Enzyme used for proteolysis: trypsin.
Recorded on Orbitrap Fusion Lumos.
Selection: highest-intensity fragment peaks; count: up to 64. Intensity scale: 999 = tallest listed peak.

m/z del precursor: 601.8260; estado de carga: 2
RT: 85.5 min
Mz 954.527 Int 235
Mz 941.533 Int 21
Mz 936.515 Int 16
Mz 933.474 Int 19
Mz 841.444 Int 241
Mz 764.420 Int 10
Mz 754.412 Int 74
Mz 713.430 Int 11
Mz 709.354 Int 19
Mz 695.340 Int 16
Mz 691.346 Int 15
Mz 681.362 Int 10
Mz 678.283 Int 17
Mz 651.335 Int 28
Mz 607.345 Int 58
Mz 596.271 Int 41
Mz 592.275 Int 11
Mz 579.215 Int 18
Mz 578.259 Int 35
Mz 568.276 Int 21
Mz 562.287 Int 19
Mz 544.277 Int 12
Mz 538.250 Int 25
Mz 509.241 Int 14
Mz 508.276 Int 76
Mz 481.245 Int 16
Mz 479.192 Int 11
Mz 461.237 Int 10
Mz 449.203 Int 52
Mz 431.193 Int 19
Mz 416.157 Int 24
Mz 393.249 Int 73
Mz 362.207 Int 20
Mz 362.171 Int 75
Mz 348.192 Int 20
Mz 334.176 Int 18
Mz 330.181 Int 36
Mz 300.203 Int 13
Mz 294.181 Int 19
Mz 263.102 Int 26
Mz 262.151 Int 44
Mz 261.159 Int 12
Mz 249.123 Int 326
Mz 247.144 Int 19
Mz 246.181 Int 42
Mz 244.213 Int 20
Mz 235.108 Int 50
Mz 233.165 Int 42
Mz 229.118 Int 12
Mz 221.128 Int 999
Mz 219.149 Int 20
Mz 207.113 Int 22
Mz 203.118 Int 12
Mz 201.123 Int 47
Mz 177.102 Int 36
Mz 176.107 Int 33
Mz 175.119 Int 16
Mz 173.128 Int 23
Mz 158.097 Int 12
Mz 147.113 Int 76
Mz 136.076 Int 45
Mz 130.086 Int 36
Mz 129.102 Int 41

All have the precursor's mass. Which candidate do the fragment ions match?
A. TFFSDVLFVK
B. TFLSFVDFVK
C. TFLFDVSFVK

Answer: B, TFLSFVDFVK. Counting the matched b and y ions gives 5 for A, 10 for B and 7 for C.

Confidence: 0.99
Fragment matches:
a_2+	221.128
b_2+	249.123
y_7+	841.444
y_8+	954.527
y_1+	147.113
y_4+	508.276
internal FVD	362.171
y_6+	754.412
y_3+	393.249
y_5+	607.345
internal SFVD	449.203
internal SF	235.108
internal LS	201.123
y_2+	246.181
internal FL-CO	233.165
y_1-H2O+	129.102
internal FLS-H2O	330.181
y_1-NH3+	130.086
internal DF	263.102
internal LS-CO	173.128
internal SF-CO	207.113
internal FLS	348.192
internal FV-CO	219.149
b_3+	362.207
internal FV	247.144
internal SFV	334.176
y_8-H2O+	936.515
internal FVDF	509.241
internal FL	261.159
internal VDFV	461.237